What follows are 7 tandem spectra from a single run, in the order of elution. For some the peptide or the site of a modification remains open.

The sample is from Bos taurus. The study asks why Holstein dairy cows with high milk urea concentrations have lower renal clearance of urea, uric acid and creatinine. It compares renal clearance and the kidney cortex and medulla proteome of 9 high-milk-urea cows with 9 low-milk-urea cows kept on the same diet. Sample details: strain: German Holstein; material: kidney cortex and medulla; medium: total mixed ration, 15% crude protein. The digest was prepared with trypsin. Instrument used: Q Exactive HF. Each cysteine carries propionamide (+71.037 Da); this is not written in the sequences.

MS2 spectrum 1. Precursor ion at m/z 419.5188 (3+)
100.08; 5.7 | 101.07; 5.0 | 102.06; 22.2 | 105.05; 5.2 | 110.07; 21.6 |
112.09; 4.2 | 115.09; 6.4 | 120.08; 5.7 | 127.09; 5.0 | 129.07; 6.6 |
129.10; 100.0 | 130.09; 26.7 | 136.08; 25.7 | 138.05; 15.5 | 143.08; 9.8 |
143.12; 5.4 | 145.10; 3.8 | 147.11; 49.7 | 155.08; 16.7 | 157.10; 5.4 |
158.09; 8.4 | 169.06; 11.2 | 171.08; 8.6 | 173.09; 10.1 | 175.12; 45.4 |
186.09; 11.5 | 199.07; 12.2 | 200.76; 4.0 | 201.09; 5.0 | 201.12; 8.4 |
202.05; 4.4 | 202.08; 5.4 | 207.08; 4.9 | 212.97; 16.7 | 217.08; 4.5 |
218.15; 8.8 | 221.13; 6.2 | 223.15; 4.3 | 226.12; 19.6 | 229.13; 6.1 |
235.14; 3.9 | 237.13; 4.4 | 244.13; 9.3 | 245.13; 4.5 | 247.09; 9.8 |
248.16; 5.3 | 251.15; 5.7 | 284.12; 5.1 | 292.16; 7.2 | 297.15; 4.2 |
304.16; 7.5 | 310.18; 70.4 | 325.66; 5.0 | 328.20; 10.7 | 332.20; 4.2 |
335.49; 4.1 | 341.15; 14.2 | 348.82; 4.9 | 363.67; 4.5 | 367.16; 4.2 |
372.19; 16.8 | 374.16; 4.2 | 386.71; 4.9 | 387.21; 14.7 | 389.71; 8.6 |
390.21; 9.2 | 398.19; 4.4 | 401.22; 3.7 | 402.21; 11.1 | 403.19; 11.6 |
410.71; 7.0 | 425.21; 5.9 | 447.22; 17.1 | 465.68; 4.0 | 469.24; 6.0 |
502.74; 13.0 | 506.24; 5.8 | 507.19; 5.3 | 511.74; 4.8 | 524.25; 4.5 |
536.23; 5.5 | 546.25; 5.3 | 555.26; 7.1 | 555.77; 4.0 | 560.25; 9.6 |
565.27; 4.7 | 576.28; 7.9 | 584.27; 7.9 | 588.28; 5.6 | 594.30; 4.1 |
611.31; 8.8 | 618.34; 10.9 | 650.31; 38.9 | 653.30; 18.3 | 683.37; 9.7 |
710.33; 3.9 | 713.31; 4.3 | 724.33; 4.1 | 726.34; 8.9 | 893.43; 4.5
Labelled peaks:
y1 +K: 147.11
y2 +Y: 310.18
y3 +D: 425.21
y5 +PQ: 650.31
y5(2+): 325.66
y6(2+) +K: 389.71
y7 +D: 893.43
y7(2+): 447.22
y8(2+) +E: 511.74
y9(2+) +S: 555.26
y1-18: 129.10
y1-17: 130.09
y2-18: 292.16
y4-17: 536.23
y8-18(2+): 502.74
y9-18(2+): 546.25
b2-64: 171.08
b8-17(2+): 465.68
a2: 207.08
int PQD: 341.15
int DKPQ: 469.24
imm Q: 101.07
imm E: 102.06
imm Y: 136.08
Top hit: M[+15.9949]SEDKPQDYK
Confidence: very strong, 99%
Modified residues: oxidation on M1; Intensity explained: 43%; Bonds covered: 8 of 9; Protein's organism: Bos taurus; Measured neutral mass: 1255.535 Da

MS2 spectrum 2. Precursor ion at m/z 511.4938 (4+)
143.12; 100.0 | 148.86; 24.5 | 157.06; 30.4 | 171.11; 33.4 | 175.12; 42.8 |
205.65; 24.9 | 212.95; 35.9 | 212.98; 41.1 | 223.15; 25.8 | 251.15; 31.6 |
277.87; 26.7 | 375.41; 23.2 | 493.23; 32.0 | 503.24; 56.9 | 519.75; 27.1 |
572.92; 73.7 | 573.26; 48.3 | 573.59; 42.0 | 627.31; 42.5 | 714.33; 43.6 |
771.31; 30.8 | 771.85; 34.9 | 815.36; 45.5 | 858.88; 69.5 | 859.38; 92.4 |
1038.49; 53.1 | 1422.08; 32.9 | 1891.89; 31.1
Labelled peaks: no assignments
Top hit: unknown
Measured neutral mass: 2041.946 Da

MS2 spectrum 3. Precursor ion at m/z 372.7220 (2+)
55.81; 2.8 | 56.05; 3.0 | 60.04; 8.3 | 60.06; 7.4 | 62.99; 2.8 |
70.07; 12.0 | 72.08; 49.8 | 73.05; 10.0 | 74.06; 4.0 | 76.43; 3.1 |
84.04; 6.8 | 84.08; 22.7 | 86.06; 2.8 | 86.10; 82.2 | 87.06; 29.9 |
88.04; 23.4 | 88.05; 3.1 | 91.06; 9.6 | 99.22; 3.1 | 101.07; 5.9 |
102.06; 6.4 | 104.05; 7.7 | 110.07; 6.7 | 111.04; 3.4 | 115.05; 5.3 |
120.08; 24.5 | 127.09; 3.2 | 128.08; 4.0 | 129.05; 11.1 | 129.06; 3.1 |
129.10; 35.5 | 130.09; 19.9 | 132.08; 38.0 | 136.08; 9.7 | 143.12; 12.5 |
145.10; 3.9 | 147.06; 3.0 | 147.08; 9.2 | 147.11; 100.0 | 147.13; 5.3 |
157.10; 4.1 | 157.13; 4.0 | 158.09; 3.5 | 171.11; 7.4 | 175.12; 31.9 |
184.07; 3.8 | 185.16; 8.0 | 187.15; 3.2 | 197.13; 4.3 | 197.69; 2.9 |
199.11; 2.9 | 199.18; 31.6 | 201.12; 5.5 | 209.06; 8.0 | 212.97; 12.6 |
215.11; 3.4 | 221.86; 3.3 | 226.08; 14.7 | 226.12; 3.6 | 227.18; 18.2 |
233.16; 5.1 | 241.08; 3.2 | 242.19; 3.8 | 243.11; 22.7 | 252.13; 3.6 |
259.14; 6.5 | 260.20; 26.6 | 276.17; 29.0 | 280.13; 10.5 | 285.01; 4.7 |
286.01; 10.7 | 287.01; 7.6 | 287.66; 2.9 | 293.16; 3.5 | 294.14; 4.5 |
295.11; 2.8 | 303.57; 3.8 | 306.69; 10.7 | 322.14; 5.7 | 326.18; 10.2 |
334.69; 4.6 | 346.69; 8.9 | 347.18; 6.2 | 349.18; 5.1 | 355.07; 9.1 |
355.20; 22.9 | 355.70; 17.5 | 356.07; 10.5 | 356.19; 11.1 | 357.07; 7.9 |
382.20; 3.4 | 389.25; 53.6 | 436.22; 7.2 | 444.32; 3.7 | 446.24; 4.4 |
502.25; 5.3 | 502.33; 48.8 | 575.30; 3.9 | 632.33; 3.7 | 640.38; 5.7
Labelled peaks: no assignments
Top hit: unidentified
Measured neutral mass: 743.429 Da

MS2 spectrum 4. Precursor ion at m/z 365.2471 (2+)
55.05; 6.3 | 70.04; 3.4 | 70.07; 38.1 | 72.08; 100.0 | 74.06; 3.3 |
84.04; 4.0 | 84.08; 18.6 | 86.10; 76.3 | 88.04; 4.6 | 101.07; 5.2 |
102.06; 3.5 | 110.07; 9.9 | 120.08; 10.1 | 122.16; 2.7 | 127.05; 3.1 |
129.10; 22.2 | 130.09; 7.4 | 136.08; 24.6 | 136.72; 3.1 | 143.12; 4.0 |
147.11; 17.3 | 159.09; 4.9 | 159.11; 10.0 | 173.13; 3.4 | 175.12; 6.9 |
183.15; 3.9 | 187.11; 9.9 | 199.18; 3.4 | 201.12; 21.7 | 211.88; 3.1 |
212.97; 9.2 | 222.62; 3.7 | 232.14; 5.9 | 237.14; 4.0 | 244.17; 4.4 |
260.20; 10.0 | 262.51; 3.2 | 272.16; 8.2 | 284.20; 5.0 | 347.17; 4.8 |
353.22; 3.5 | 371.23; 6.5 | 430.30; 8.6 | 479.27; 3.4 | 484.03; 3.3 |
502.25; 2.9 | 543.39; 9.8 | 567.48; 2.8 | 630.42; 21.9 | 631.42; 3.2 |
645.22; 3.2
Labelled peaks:
y1 +K: 147.11
y2 +I: 260.20
y4 +AV: 430.30
y5 +I: 543.39
y6 +S: 630.42
b2 +VS: 187.11
b4 +IA: 371.23
y1-18: 129.10
y1-17: 130.09
b4-18: 353.22
a2: 159.11
int SI-28: 173.13
int SI: 201.12
int SIA: 272.16
int IAV: 284.20
imm V: 72.08
imm K-17: 84.08
imm L/I: 86.10
Top hit: VSIAVIK
Confidence: strong, 90%
Modified residues: none; Intensity explained: 64%; Bonds covered: 6 of 6; Measured neutral mass: 728.480 Da

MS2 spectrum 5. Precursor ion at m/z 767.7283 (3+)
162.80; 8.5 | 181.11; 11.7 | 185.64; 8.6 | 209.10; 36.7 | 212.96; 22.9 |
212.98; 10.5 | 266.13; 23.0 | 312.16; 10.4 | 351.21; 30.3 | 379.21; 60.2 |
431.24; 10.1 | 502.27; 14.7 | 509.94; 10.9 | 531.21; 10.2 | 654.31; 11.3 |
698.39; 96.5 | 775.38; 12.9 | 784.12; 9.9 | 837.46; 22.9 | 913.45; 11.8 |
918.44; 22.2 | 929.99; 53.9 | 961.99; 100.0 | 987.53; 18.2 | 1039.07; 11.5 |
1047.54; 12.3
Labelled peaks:
y8: 837.46
y18(2+): 913.45
y19(2+) +P: 961.99
b2 +HA: 209.10
b3 +G: 266.13
b4 +L: 379.21
y19-64(2+): 929.99
a2: 181.11
a4: 351.21
Top hit: HAGLPPLGSTDSM[+15.9949]ALGPRPGPEK
Confidence: weak, 60%
Measured neutral mass: 2300.163 Da

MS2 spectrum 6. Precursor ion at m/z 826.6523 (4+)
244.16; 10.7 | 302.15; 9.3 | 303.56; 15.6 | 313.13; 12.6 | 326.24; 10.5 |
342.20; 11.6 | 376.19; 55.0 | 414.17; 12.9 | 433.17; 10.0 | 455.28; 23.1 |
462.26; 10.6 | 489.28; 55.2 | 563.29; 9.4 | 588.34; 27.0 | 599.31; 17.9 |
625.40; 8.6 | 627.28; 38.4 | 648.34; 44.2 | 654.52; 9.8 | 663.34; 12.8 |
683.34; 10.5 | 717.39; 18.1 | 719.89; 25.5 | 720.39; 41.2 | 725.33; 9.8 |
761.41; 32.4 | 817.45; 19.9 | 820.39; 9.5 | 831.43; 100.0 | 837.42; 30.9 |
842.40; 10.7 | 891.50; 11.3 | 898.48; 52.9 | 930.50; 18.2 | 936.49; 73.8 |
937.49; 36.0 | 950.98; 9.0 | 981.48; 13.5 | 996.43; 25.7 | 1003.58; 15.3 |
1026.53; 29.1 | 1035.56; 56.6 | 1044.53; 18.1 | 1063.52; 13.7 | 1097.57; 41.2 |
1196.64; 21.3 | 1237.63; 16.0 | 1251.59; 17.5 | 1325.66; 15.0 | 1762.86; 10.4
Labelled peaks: no assignments
Top hit: no confident match
Measured neutral mass: 3302.580 Da
Seems to contain ions of: LVLEVAQHLGESTVR (2+), giving y6 648.34, y7 761.41, y8 898.48, y9 1026.53, y10 1097.57, y11 1196.64

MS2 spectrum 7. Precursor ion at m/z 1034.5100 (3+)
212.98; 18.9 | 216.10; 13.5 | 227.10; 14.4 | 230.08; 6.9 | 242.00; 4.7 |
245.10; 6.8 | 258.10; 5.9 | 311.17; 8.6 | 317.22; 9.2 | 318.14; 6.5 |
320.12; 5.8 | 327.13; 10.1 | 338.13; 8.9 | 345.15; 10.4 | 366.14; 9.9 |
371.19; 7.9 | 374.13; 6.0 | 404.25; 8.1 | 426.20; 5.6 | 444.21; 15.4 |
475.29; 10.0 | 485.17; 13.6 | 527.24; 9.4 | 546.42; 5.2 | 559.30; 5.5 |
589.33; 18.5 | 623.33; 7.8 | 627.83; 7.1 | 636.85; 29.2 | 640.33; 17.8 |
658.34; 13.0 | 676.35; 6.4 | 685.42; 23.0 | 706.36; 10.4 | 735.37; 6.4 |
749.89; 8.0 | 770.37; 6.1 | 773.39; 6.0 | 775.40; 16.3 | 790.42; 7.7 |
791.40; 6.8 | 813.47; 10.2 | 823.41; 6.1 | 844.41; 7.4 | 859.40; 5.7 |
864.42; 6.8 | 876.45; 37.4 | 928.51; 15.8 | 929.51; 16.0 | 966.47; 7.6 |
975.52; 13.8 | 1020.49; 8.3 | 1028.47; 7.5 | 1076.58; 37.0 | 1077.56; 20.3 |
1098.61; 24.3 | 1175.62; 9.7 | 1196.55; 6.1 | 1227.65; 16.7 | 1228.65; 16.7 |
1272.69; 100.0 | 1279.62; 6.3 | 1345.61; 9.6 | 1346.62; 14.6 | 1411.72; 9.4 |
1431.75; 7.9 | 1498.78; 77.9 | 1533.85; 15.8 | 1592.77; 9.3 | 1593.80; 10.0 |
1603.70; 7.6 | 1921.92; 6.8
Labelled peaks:
y5: 475.29
y6 +N: 589.33
y7 +W: 775.40
y8 +T: 876.45
y9 +V: 975.52
y10 +T: 1076.58
y12 +PV: 1272.69
y12(2+): 636.85
y14 +PE: 1498.78
y14(2+): 749.89
y15(2+) +M[+15.9949]: 823.41
b7: 676.35
b10 +GCL: 1020.49
b15: 1603.70
y12-18(2+): 627.83
y26-18(2+): 1411.72
b5-18: 444.21
b7-18: 658.34
int SGA: 216.10
int PE: 227.10
int M[+15.9949]P: 245.10
int SSY-18: 320.12
int SSY: 338.13
int M[+15.9949]PE: 374.13
int SSYM[+15.9949]: 485.17
int PEPVTV: 623.33
Top hit: SSSTVTLGCLVSSYM[+15.9949]PEPVTVTWNSGALK
Confidence: strong, 90%
Modified residues: oxidation on M15; Intensity explained: 52%; Bonds covered: 11 of 28; Measured neutral mass: 3100.508 Da